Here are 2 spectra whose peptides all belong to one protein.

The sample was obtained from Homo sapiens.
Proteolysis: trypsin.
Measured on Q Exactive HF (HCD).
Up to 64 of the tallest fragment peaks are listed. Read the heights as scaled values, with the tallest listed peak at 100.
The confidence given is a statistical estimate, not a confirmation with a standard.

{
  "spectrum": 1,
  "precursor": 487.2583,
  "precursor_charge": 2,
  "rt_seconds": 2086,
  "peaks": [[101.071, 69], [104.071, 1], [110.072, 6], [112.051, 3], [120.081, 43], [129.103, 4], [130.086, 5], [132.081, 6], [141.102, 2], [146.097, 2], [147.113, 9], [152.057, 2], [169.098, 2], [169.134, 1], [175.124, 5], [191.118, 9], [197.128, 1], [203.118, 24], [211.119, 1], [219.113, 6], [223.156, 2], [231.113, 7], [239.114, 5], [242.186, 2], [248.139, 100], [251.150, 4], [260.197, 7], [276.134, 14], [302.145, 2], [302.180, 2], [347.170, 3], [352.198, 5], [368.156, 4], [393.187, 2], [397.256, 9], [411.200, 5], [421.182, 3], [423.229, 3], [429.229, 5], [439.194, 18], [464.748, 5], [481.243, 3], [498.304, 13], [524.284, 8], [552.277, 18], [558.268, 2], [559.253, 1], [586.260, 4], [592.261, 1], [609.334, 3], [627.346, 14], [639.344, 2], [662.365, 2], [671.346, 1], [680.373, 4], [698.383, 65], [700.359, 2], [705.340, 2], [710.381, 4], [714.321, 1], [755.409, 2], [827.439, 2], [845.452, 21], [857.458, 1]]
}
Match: [Carbamidomethyl]-AFAETHIK 85%
Interpreted peaks: 147.113 [y1], 260.197 [y2], 397.256 [y3], 498.304 [y4], 627.346 [y5], 698.383 [y6], 845.452 [y7], 423.229 [y7²⁺], 276.134 [b2], 347.170 [b3], 714.321 [b6], 129.103 [y1-H2O], 130.086 [y1-NH3], 242.186 [y2-H2O], 609.334 [y5-H2O], 680.373 [y6-H2O], 827.439 [y7-H2O], 559.253 [b5-H2O], 101.071 [a1], 248.139 [a2], 191.118 [internal-FA-CO], 211.119 [internal-TH-CO], 219.113 [internal-FA], 223.156 [internal-HI-CO], 239.114 [internal-TH], 251.150 [internal-HI], 352.198 [internal-THI], 368.156 [internal-ETH], 439.194 [internal-AETH], 481.243 [internal-ETHI], 110.072 [immonium H], 120.081 [immonium F]

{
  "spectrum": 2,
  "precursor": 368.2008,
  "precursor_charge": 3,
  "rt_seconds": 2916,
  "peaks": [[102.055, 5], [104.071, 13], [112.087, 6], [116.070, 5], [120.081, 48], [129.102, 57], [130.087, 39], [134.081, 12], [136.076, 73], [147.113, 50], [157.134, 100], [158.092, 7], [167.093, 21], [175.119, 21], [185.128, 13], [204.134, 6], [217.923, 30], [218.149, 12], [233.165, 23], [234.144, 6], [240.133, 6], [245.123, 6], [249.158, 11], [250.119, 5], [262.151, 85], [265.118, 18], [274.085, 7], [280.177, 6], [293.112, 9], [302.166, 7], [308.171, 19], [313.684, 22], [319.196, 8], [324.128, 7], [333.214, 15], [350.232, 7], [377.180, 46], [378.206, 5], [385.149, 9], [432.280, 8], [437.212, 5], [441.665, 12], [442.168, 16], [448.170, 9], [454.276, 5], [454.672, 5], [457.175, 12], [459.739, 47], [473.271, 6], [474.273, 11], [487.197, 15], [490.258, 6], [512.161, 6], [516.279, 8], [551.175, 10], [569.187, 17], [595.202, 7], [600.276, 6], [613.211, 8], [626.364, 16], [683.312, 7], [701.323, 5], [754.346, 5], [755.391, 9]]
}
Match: ALYEH[Carbamidomethyl]LTAK 90%
Interpreted peaks: 147.113 [y1], 218.149 [y2], 319.196 [y3], 432.280 [y4], 626.364 [y5], 313.684 [y5²⁺], 755.391 [y6], 378.206 [y6²⁺], 459.739 [y7²⁺], 516.279 [y8²⁺], 185.128 [b2], 129.102 [y1-H2O], 130.087 [y1-NH3], 302.166 [y3-NH3], 157.134 [a2], 437.212 [internal-EH[Carbamidomethyl]L], 487.197 [internal-YEH[Carbamidomethyl]], 600.276 [internal-LYEH[Carbamidomethyl]], 102.055 [immonium E], 136.076 [immonium Y]

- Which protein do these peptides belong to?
  Leucine-rich PPR motif-containing protein, mitochondrial (LRPPRC, P42704).

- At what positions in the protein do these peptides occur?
  AFAETHIK (1091-1098), ALYEHLTAK (1339-1347).

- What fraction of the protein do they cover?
  Residues covered: 17; residues in the protein: 1394; coverage: 1%.